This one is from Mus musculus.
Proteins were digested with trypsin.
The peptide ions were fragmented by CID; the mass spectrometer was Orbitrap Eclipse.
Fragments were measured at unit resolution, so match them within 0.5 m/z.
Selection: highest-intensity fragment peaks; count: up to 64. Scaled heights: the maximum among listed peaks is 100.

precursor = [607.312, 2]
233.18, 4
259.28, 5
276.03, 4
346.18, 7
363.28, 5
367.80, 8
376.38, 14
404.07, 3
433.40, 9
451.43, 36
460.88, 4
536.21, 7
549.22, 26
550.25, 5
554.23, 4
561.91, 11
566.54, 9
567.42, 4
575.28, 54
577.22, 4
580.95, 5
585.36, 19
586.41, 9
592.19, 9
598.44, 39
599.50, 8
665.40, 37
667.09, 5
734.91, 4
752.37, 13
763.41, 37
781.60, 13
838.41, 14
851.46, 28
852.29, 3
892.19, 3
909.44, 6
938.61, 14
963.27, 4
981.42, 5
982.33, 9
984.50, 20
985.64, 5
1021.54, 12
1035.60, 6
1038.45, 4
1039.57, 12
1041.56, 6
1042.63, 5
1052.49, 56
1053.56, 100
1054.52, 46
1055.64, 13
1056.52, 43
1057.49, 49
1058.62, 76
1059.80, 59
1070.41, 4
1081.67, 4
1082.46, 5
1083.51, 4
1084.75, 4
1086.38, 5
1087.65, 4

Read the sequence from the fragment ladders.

The precursor is at m/z 607.312, its charge is 2+, and its neutral mass is 1212.609 Da.

y ions read from the C-terminal end; the starting point is water plus a proton (19.018):
y(n) 363.28: +344.26 = an unresolved gap
y(n) 549.22: +185.94 = a gap (could be W, or A + D, or E + G, or S + V, in either order)
y(n) 838.41: +289.19 = a gap (could be C(+57.02) + E, in either order)
Last y ion to whole peptide (MH+): 375.21 = A with the terminal +304.21

b series from the N-terminal end, starting value H+ (1.007):
b1 376.38: +375.37 = A with the terminal +304.21
b2 536.21: +159.83 = C(+57.02)
b3 665.40: +129.19 = E
b4 752.37: +86.97 = S
b5 851.46: +99.09 = V
b6 938.61: +87.15 = S
b7 1039.57: +100.96 = T
How far from the last b ion to MH+ minus water? 156.04 = R

We match the spectrum to [TMTpro]-AC[Carbamidomethyl]ESVSTR, calculated mass 1212.609 Da.

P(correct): 0.99
Labelled peaks: 363.28 [y3+], 549.22 [y5+], 838.41 [y7+], 376.38 [b1+], 536.21 [b2+], 665.40 [b3+], 752.37 [b4+], 851.46 [b5+], 938.61 [b6+], 1039.57 [b7+], 259.28 [y2-NH3+], 346.18 [y3-NH3+], 1021.54 [b7-H2O+], 598.44 [precursor-H2O++], 550.25 [y5+ isotope], 852.29 [b5+ isotope]